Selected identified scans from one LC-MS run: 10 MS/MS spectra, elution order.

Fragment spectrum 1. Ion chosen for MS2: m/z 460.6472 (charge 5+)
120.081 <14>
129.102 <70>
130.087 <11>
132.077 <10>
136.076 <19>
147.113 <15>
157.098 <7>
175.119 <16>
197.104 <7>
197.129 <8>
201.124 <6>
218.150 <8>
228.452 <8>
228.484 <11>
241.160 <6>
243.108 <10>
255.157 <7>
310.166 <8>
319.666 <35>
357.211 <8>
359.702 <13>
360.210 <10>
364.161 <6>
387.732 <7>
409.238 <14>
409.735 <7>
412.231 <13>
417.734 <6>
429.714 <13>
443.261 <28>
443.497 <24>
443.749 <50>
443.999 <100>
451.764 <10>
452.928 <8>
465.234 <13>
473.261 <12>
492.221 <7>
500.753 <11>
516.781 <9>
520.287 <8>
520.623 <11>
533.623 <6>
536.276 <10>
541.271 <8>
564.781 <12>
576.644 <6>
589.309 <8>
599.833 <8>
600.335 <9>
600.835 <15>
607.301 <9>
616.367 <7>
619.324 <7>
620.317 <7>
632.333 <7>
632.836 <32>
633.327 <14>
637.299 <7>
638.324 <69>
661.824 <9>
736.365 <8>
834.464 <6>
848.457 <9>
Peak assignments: y1 at 147.113; y3 at 412.231; y4 at 541.271; y5 at 638.324; y5^2 at 319.666; y7 at 848.457; y8^2 at 473.261; y9^2 at 516.781; y12^3 at 452.928; b2 at 243.108; y1-H2O at 129.102; y1-NH3 at 130.087; y5-H2O at 620.317; internal PEH at 364.161; internal PEHQ at 492.221
Top candidate: NQLNKETDPVKSPPLPEHQK - 90%
Monoisotopic mass: 2298.1968 Da
Matched intensity: 31%
Protein match: Chromosome alignment-maintaining phosphoprotein 1 (CHAMP1, Q96JM3)
Position in protein: 97-116
Precursor neutral mass: 2298.200 Da

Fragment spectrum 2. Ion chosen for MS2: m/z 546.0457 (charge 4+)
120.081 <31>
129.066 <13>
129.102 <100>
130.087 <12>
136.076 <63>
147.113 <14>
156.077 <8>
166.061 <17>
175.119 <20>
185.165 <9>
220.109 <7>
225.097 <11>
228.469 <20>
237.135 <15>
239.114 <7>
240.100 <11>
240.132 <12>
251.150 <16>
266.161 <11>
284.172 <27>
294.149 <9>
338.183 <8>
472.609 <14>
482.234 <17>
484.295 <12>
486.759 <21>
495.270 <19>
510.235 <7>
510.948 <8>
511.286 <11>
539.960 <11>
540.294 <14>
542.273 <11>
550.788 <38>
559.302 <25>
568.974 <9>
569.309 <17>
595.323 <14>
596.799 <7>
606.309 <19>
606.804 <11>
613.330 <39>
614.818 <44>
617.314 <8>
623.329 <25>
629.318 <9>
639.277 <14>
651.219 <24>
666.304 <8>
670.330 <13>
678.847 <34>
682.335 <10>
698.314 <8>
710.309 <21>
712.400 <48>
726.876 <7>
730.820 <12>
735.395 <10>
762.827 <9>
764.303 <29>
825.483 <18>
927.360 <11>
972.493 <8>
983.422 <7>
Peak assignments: y1 at 147.113; y2 at 284.172; y5 at 613.330; y6 at 712.400; y7 at 825.483; b8^2 at 486.759; b9^2 at 550.788; b10^2 at 614.818; b11^2 at 678.847; b12^2 at 735.395; y1-H2O at 129.102; y1-NH3 at 130.087; y2-H2O at 266.161; y5-H2O at 595.323; b2-H2O at 240.132; b9-NH3^2 at 542.273; b10-NH3^2 at 606.309; b11-NH3^2 at 670.330; b12-NH3^2 at 726.876; internal SLH at 338.183
Top candidate: KETEIRSQQQQLVESLHK - 99%
Monoisotopic mass: 2180.1549 Da
Matched intensity: 44%
Protein match: Nucleoporin p54 (NUP54, Q7Z3B4)
Position in protein: 198-215
Precursor neutral mass: 2180.154 Da

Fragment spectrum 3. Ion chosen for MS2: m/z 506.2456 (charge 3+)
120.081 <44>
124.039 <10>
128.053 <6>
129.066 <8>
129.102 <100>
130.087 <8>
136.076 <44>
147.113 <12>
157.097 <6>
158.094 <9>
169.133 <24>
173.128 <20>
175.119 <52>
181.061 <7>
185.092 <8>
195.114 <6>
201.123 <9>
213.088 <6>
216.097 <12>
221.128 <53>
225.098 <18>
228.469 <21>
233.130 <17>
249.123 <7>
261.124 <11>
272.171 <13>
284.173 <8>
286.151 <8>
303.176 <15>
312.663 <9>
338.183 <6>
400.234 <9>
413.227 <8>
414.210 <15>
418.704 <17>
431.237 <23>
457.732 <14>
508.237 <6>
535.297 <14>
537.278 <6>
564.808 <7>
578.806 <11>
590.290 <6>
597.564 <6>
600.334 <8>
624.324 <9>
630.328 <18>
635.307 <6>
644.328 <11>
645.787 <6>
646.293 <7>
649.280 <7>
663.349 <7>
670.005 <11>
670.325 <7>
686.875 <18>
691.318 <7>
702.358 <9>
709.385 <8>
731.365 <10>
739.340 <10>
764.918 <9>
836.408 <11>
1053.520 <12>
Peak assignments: y1 at 147.113; y2 at 284.173; y5 at 663.349; y9 at 1053.520; b2 at 249.123; y1-H2O at 129.102; y1-NH3 at 130.087; a2 at 221.128; Imm-F at 120.081
Top candidate: TFSQSCSLLEHHK - 90%
Monoisotopic mass: 1515.7140 Da
Matched intensity: 28%
Protein match: Zinc finger protein with KRAB and SCAN domains 4 (ZKSCAN4, Q969J2)
Position in protein: 412-424
Precursor neutral mass: 1515.715 Da

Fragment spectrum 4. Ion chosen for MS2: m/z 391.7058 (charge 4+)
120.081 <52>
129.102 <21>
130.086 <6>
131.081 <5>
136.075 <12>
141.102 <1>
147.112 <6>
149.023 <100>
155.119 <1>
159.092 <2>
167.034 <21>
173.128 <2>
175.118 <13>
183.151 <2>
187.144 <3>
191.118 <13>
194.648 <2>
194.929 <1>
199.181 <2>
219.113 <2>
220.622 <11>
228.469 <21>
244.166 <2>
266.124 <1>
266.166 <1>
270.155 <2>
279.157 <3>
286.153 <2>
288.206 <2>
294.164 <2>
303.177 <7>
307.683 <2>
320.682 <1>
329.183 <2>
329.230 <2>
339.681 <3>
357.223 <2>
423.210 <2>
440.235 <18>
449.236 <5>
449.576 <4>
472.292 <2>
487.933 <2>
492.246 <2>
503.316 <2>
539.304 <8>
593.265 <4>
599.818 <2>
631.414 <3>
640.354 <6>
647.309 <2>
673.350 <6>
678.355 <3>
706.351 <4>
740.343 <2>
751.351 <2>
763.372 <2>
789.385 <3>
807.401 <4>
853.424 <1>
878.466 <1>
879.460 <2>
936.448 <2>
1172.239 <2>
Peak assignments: y1 at 175.118; y2 at 303.177; y3 at 440.235; y3^2 at 220.622; y4 at 539.304; y4^2 at 270.155; y5 at 640.354; y5^2 at 320.682; y10^2 at 599.818; y11^2 at 673.350; y11^3 at 449.236; b2 at 219.113; y2-NH3 at 286.153; y3-NH3 at 423.210; a2 at 191.118; Imm-F at 120.081
Top candidate: AFFDRSSLTVHQR - 99%
Monoisotopic mass: 1562.7954 Da
Matched intensity: 35%
Protein match: Zinc finger protein 2 (ZNF2, Q9BSG1)
Position in protein: 237-249
Precursor neutral mass: 1562.794 Da

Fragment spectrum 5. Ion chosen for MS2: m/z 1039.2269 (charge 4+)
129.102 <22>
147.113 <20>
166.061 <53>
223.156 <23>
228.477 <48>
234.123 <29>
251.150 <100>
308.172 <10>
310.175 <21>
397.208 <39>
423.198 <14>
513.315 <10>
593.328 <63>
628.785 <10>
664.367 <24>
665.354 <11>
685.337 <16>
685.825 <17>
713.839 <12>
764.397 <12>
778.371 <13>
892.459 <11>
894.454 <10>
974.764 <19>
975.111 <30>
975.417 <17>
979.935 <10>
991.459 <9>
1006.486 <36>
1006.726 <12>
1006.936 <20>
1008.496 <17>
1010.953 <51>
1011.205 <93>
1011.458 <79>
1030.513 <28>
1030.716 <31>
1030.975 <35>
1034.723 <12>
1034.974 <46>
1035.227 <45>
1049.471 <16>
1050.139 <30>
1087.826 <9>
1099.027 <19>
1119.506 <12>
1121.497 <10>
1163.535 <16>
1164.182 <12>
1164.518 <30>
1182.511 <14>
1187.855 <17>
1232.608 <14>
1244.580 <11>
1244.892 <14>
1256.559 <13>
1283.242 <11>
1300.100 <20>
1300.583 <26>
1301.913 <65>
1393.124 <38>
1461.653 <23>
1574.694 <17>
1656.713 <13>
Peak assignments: y1 at 147.113; y2 at 310.175; y3 at 397.208; y5 at 593.328; y6 at 664.367; y8 at 894.454; y9 at 1008.496; y17^2 at 991.459; y19^2 at 1099.027; y20^2 at 1163.535; y21^2 at 1256.559; y22^2 at 1300.100; y24^2 at 1393.124; y25^2 at 1461.653; y25^3 at 974.764; y27^2 at 1574.694; y27^3 at 1050.139; y32^3 at 1244.580; y34^3 at 1301.913; y35^4 at 1010.953; b2 at 251.150; b3 at 308.172; b4 at 423.198; b7 at 764.397; b8 at 892.459; b11 at 1232.608; b12^2 at 685.337; b13^2 at 713.839; b14^2 at 778.371; b27^3 at 1049.471; b30^3 at 1164.182; b31^3 at 1187.855; y1-H2O at 129.102; a2 at 223.156; precursor-H2O^4 at 1034.723; precursor-NH3^4 at 1034.974; y35^4 13C at 1011.205; y35^4 13C2 at 1011.458; precursor-NH3^4 13C at 1035.227; b30^3 13C at 1164.518
Top candidate: IHGDKNVQNPEHGESWESQGRTESQWENTEAPVSYK - 99%
Monoisotopic mass: 4152.8798 Da
Matched intensity: 69%
Protein match: Zinc finger protein with KRAB and SCAN domains 4 (ZKSCAN4, Q969J2)
Position in protein: 453-488
Precursor neutral mass: 4152.878 Da

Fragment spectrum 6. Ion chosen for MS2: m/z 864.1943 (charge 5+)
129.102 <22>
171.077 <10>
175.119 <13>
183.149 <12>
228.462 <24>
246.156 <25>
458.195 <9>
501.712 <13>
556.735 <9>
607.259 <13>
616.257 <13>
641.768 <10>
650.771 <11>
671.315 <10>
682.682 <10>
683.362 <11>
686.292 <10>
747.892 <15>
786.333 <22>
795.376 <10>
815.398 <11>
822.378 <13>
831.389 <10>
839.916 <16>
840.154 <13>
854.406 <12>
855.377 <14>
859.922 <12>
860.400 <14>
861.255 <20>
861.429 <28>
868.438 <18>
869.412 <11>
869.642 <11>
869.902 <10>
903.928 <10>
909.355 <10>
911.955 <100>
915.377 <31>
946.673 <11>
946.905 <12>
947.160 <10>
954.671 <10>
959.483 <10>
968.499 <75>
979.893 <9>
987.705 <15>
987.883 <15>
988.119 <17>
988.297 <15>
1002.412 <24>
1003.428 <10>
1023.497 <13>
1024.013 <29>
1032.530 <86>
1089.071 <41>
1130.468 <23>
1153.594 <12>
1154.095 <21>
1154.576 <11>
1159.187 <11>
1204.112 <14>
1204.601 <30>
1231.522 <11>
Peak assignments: y15^2 at 868.438; y16^2 at 911.955; y17^2 at 968.499; y18^2 at 1032.530; y19^2 at 1089.071; y20^2 at 1153.594; y21^2 at 1204.112; b6 at 671.315; b7 at 786.333; b8 at 915.377; b8^2 at 458.195; b9 at 1002.412; b9^2 at 501.712; b10 at 1130.468; b11 at 1231.522; b11^2 at 616.257; y1-H2O at 129.102; y15-NH3^2 at 859.922; y17-H2O^2 at 959.483; y18-NH3^2 at 1024.013; b10-H2O^2 at 556.735; b11-H2O^2 at 607.259; b12-H2O^2 at 650.771; b13-H2O^2 at 686.292; y20^2 13C at 1154.095
Top candidate: KGNENQDESQTSASSCDETEIQISNQEEAERQPLGHVTK - 90%
Monoisotopic mass: 4315.9371 Da
Matched intensity: 55%
Protein match: Nucleolar and spindle-associated protein 1 (NUSAP1, Q9BXS6)
Position in protein: 49-87
Precursor neutral mass: 4315.935 Da

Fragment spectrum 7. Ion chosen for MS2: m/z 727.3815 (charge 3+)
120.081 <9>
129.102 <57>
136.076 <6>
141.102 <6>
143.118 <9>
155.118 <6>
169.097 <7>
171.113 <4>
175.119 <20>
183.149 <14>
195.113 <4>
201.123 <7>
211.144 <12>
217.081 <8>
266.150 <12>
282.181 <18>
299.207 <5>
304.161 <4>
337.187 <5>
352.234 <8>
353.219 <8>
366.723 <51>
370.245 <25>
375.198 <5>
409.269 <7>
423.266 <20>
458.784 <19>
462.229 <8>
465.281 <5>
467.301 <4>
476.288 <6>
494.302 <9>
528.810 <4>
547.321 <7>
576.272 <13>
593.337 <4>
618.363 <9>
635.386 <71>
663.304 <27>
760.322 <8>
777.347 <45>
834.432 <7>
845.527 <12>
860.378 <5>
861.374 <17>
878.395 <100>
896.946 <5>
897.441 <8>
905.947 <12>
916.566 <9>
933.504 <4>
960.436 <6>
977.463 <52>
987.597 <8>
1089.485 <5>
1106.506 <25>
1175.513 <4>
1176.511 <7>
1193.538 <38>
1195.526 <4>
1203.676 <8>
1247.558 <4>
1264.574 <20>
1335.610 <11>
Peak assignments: y1 at 175.119; y2 at 304.161; y3 at 375.198; y4 at 462.229; y5 at 576.272; y6 at 663.304; y7 at 777.347; y8 at 878.395; y9 at 977.463; y10 at 1106.506; y11 at 1193.538; y12 at 1264.574; y13 at 1335.610; y18^2 at 905.947; b2 at 171.113; b3 at 299.207; b4 at 370.245; b5 at 467.301; b7 at 635.386; b8^2 at 366.723; b9 at 845.527; b9^2 at 423.266; b10 at 916.566; b10^2 at 458.784; b11 at 987.597; b11^2 at 494.302; b13 at 1203.676; y7-NH3 at 760.322; y8-H2O at 860.378; y8-NH3 at 861.374; y9-NH3 at 960.436; y10-NH3 at 1089.485; y11-NH3 at 1176.511; y12-NH3 at 1247.558; y18-H2O^2 at 896.946; y18-NH3^2 at 897.441; b3-NH3 at 282.181; b3-H2O^2 at 141.102; b4-H2O at 352.234; b4-NH3 at 353.219; b6-NH3 at 547.321; b7-NH3 at 618.363; b12-H2O^2 at 528.810; b13-H2O^2 at 593.337; a2 at 143.118; internal AP at 169.097; internal PL-CO at 183.149; internal PP at 195.113; internal VT at 201.123; internal PL at 211.144; internal SE at 217.081; internal APP at 266.150; internal APPA at 337.187; internal PPAPL at 476.288
Top candidate: GLKAPPAPLAASEVTNSNSAER - 99%
Monoisotopic mass: 2179.1233 Da
Matched intensity: 88%
Protein match: Inner nuclear membrane protein Man1 (LEMD3, Q9Y2U8)
Position in protein: 169-190
Precursor neutral mass: 2179.123 Da

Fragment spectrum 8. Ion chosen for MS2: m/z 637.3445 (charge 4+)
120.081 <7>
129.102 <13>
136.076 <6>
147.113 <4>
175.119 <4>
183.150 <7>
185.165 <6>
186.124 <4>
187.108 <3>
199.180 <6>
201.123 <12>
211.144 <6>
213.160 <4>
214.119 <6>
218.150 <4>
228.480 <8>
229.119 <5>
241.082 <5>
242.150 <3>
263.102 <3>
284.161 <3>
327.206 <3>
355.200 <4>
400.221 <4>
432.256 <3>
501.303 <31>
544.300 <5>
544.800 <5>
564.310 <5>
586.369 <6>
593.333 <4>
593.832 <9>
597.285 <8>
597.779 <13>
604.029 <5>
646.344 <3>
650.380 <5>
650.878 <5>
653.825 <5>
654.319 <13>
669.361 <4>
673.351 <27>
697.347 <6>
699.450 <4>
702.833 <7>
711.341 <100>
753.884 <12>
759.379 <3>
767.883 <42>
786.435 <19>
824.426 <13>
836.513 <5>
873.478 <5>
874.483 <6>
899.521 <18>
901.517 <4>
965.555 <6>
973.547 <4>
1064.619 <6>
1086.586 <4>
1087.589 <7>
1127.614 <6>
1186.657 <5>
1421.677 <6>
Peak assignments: y1 at 147.113; y2 at 218.150; y5 at 501.303; y7 at 673.351; y8 at 786.435; y9 at 899.521; b2 at 229.119; b11^2 at 597.779; b12^2 at 654.319; b13 at 1421.677; b13^2 at 711.341; b14^2 at 767.883; b15^2 at 824.426; y1-H2O at 129.102; y5-H2O^2 at 242.150; y21-NH3^2 at 1086.586; b13-NH3^2 at 702.833; a2 at 201.123; internal SV at 187.108; internal PSV at 284.161; internal PSVA at 355.200
Top candidate: DLENGSHIRGDINILLIGDPSVAK - 90%
Monoisotopic mass: 2545.3500 Da
Matched intensity: 60%
Protein match: DNA replication licensing factor MCM3 (MCM3, P25205)
Position in protein: 328-351
Precursor neutral mass: 2545.349 Da

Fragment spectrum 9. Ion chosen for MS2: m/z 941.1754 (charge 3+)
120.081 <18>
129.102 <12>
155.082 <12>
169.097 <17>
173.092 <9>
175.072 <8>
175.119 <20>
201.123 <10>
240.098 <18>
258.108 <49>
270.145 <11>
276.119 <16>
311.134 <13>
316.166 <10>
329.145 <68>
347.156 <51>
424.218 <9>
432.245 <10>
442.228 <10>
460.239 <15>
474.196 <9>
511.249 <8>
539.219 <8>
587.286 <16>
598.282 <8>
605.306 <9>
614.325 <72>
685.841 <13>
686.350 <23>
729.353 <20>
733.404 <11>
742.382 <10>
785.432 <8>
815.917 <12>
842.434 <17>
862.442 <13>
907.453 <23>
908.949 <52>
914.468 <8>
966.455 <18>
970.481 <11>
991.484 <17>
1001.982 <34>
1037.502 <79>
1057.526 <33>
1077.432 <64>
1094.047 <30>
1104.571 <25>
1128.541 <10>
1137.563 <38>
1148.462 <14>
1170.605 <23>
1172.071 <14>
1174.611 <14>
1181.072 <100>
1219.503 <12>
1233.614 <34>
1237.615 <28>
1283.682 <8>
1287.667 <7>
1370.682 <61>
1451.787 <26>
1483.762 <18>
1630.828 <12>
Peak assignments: y1 at 175.119; y5 at 614.325; y6 at 729.353; y7 at 842.434; y8 at 970.481; y9 at 1057.526; y10 at 1170.605; y11 at 1283.682; y13 at 1451.787; b5 at 474.196; b6 at 587.286; b7 at 686.350; b8 at 785.432; b9 at 914.468
Top candidate: AAMEALVVEVTKQPAIISQLDPVNER - 99%
Monoisotopic mass: 2820.5055 Da
Matched intensity: 20%
Protein match: ATP-dependent RNA helicase A (DHX9, Q08211)
Position in protein: 1105-1130
Precursor neutral mass: 2820.504 Da
Probably co-isolated: SSTAISSIAADGEFLHELEEKMEVAR (3+), giving b2 at 175.072; b3 at 276.119; b4 at 347.156; b5 at 460.239; y5 at 605.306; y6 at 733.404; y7 at 862.442; y8 at 991.484; y9 at 1104.571; y10 at 1233.614; y12 at 1483.762; y13 at 1630.828

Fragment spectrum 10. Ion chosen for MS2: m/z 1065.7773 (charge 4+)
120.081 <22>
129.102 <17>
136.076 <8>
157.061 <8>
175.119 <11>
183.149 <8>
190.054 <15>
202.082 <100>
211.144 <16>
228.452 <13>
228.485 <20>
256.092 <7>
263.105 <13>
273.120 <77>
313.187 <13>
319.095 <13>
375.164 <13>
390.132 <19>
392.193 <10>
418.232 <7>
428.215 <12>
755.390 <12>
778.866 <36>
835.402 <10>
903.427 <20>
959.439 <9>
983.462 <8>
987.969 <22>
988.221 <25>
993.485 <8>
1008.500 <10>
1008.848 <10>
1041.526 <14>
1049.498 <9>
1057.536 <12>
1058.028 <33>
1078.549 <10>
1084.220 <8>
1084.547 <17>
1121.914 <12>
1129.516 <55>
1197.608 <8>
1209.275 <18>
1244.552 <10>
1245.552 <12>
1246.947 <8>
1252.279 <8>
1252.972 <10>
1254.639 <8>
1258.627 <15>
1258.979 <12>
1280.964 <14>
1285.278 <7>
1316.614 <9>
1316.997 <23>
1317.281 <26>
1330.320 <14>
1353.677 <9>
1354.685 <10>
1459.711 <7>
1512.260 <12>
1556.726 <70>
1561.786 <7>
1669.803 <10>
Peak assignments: y8 at 903.427; y10 at 1129.516; y11 at 1244.552; y14 at 1556.726; y14^2 at 778.866; y15 at 1669.803; y15^2 at 835.402; y30^3 at 1084.220; y31^3 at 1121.914; y35^3 at 1280.964; y37^3 at 1353.677; b2 at 202.082; b3 at 273.120; y1-H2O at 129.102; y27-NH3^2 at 1459.711; b3-NH3 at 256.092; internal IP-CO at 183.149; internal IP at 211.144; internal PSK at 313.187; internal PSKD at 428.215; Imm-F at 120.081; y30^3 13C at 1084.547; y11 13C at 1245.552
Top candidate: SNAFSENFLEVSAEIARENVQGVVIPSKDPEPLEENCAK - 90%
Monoisotopic mass: 4259.0692 Da
Matched intensity: 52%
Protein match: Protein phosphatase 1D (PPM1D, O15297)
Position in protein: 442-480
Precursor neutral mass: 4259.080 Da

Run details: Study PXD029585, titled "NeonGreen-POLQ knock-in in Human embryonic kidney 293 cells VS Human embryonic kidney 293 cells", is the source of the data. Sampled organism(s): Homo sapiens. Sample details: strain: HEK-293T; material: nuclear extract; extract: mNeonGreen-Trap immunoprecipitation. The protease here was trypsin. The measurements used Orbitrap Exploris 480 as the mass spectrometer and HCD for fragmentation.